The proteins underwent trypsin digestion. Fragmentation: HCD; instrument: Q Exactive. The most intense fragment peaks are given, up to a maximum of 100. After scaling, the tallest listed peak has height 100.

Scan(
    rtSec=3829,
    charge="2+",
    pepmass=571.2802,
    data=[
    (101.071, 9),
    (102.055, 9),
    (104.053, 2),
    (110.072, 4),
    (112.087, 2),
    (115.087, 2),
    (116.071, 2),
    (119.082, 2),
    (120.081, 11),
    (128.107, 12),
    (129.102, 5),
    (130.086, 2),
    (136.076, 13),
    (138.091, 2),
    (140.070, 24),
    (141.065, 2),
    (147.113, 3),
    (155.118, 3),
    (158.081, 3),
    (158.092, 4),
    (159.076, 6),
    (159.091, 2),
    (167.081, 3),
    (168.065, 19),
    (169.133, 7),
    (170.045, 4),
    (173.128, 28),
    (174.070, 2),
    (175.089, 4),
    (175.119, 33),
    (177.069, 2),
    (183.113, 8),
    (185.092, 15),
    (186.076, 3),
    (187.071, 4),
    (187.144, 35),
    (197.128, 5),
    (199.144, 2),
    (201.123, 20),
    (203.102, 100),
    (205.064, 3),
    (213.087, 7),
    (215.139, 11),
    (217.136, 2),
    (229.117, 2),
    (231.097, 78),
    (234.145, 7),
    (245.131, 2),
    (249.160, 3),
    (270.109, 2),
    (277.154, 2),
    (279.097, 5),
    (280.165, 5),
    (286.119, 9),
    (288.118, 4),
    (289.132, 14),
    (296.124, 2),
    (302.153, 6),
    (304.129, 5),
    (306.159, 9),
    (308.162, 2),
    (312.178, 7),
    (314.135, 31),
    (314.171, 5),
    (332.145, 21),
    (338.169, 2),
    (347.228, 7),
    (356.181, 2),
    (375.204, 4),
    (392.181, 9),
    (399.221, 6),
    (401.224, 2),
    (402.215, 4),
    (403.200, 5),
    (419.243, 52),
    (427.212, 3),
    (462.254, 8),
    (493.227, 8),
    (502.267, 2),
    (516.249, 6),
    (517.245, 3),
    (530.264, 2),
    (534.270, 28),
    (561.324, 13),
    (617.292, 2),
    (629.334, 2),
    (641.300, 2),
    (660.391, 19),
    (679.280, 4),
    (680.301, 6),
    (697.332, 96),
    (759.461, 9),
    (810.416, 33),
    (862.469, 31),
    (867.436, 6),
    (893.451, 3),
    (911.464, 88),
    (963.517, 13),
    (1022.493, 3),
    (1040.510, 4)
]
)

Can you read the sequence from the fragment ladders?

The precursor at m/z 571.2802, charge 2+, has a neutral mass of 1140.546 Da.

Start at 19.018 (water plus a proton) and follow the y series from the C-terminus:
y1 175.119: +156.101 = R
y2 306.159: +131.040 = M
y3 419.243: +113.084 = L/I
y4 534.270: +115.027 = D
y5 697.332: +163.062 = Y
y6 810.416: +113.084 = L/I
y7 911.464: +101.048 = T
y8 1040.510: +129.046 = E
The gap from the last y ion to the whole peptide (MH+) is 101.04, which corresponds to T

b ladder as read from the N-terminus, with a proton (1.007) as the base:
b2 231.097: +230.090 = possibly E + T, or M + V (order not shown)
b3 332.145: +101.048 = T

The peptide TETIYDIMR is the match, with a theoretical mass of 1140.549 Da. Note that the steps do not separate L from I.

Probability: 0.99
Peak labels: 102.055 Imm-E, 104.053 Imm-M, 112.087 Imm-R-NH3, 136.076 Imm-Y, 158.092 y1-NH3+, 175.119 y1+, 187.144 internal TI-CO, 197.128 internal TI-H2O, 201.123 internal DI-CO, 203.102 a2+, 213.087 b2-H2O+, 215.139 internal TI, 217.136 internal IM-CO, 229.117 internal DI, 231.097 b2+, 245.131 internal IM, 249.160 internal IY-CO, 277.154 internal IY, 279.097 internal YD, 289.132 y2-NH3+, 306.159 y2+, 314.135 b3-H2O+, 332.145 b3+, 392.181 internal IYD, 402.215 y3-NH3+, 419.243 y3+, 493.227 internal TIYD, 517.245 y4-NH3+, 534.270 y4+, 680.301 y5-NH3+, 697.332 y5+, 810.416 y6+, 893.451 y7-H2O+, 911.464 y7+, 1022.493 y8-H2O+, 1040.510 y8+